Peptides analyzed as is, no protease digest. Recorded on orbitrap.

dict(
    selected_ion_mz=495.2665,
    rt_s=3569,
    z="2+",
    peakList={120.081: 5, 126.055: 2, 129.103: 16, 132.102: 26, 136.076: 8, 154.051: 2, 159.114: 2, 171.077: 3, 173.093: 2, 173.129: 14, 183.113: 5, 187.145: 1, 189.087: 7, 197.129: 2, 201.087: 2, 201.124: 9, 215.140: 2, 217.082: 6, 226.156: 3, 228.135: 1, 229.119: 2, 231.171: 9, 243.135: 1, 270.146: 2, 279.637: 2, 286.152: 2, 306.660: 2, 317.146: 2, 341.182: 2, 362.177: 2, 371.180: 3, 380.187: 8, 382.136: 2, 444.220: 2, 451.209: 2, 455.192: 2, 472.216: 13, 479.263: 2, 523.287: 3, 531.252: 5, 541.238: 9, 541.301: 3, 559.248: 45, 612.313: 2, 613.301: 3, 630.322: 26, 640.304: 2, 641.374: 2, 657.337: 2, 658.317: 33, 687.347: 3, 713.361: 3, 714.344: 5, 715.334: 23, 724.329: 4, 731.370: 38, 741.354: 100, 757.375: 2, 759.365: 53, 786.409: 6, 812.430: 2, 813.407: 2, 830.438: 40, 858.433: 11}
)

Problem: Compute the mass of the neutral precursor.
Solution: Neutral mass: 988.518 Da; formula: (m/z − 1.00728) × 2.

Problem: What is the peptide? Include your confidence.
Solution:
- REGESVTVL - 99%

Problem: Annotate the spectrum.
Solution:
* 741.354 = b7-H2O
* 759.365 = b7
* 559.248 = b5
* 830.438 = a8
* 731.370 = a7
* 658.317 = b6
* 630.322 = a6
* 132.102 = y1
* 173.129 = int(VT-CO)
* 472.216 = b4
* 858.433 = b8
* 231.171 = y2
* 201.124 = int(VT)
* 541.238 = b5-H2O
* 380.187 = b7(2+)
* 189.087 = int(ES-CO)
* 217.082 = int(ES)
* 531.252 = a5
* 183.113 = int(VT-H2O)
* 371.180 = b7-H2O(2+)
* 444.220 = a4
* 640.304 = b6-H2O
* 455.192 = b4-NH3
* 286.152 = b2

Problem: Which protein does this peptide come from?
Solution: RelA-associated inhibitor (PPP1R13L, Q8WUF5), residues 780 to 788.